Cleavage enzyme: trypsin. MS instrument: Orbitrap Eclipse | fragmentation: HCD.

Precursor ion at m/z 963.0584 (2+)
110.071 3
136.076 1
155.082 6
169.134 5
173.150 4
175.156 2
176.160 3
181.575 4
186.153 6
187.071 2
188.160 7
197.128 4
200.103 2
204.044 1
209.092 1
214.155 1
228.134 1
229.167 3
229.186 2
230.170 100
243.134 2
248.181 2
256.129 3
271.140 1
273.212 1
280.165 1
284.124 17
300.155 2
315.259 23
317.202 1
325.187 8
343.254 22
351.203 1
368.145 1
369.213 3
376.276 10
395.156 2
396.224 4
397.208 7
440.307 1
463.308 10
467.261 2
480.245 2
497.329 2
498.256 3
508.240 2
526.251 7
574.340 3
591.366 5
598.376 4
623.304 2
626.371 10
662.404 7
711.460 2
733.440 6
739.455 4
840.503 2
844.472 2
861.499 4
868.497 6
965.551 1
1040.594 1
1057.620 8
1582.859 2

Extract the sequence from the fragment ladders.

Precursor: m/z 963.0584; charge: 2+; neutral mass: 1924.102 Da.

y ladder, starting at 19.018 for water plus a proton, read from the C-terminus:
y1 376.276: +357.258 = K(+229.16)
y2 463.308: +87.032 = S
y3 591.366: +128.058 = Q
y4 662.404: +71.038 = A
y5 733.440: +71.036 = A
y6 861.499: +128.059 = Q
y8 1057.620: +196.121 = a mass that would fit P + V
y 1582.859: +525.239 = an open gap
How far from the last y ion to MH+? 342.25 = L/I with the terminal +229.16

The b ladder begins at 1.007 (a proton) and is read from the N-terminus:
b1 343.254: +342.247 = L/I with the terminal +229.16
b2 440.307: +97.053 = P
b3 497.329: +57.022 = G
b4 626.371: +129.042 = E
b5 739.455: +113.084 = L/I
b6 868.497: +129.042 = E
b7 965.551: +97.054 = P

Across the two ladders, b 965.551 to the complement of y 861.499: 99.07 = V

[+229.1629]-LPGELEPVQAAQSK[+229.1629], calculated mass 1924.104 Da, is the peptide that was matched. Note that the steps do not separate L from I.

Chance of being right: 0.99
What each peak is:
intact tag: 230.170
QAA internal: 271.140
PGE internal: 284.124
GEL internal: 300.155
a(1): 315.259
PVQ internal: 325.187
b(1): 343.254
y(1): 376.276
PVQA internal: 396.224
PGEL internal: 397.208
b(2): 440.307
y(2): 463.308
PVQAA internal: 467.261
b(3): 497.329
PGELE internal: 526.251
y(3)-NH3: 574.340
y(3): 591.366
a(4): 598.376
PGELEP internal: 623.304
b(4): 626.371
y(4): 662.404
a(5): 711.460
y(5): 733.440
b(5): 739.455
a(6): 840.503
y(6)-NH3: 844.472
y(6): 861.499
b(6): 868.497
b(7): 965.551
y(8)-NH3: 1040.594
y(8): 1057.620
y(13): 1582.859